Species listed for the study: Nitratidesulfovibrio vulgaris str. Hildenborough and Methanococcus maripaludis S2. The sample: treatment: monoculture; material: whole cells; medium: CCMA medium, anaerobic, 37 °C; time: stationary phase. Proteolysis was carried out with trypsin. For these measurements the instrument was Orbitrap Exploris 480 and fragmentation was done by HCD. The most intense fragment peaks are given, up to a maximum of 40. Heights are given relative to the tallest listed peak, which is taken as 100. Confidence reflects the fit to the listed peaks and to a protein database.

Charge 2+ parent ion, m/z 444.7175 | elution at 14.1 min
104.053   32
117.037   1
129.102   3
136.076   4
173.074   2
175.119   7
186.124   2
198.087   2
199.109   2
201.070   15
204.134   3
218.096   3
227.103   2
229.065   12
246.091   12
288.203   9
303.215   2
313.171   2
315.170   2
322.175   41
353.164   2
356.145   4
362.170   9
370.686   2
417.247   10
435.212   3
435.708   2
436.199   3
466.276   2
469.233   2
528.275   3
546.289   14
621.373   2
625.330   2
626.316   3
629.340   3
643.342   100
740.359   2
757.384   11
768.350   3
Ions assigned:
104.053,imm(M)
175.119,y1
199.109,internal PE-CO
218.096,a2
227.103,internal PE
229.065,b2-NH3
246.091,b2
288.203,y2
313.171,y5-H2O(2+)
322.175,y5(2+)
356.145,internal PEE
370.686,y6-NH3(2+)
417.247,y3
435.708,p-H2O(2+)
436.199,p-NH3(2+)
469.233,internal PEEI
528.275,y4-H2O
546.289,y4
625.330,y5-H2O
626.316,y5-NH3
643.342,y5
740.359,y6-NH3
757.384,y6
First choice: MNPEEIR, probability 0.99
Elemental formula: C36H61N11O13S | Monoisotopic mass: 887.4171 Da | Intensity explained: 82% | Backbone bonds with an ion: 6 of 6 | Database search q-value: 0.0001 | Species: Methanococcus maripaludis | Neutral mass: 887.420 Da | Order not fixed by the main ion series: none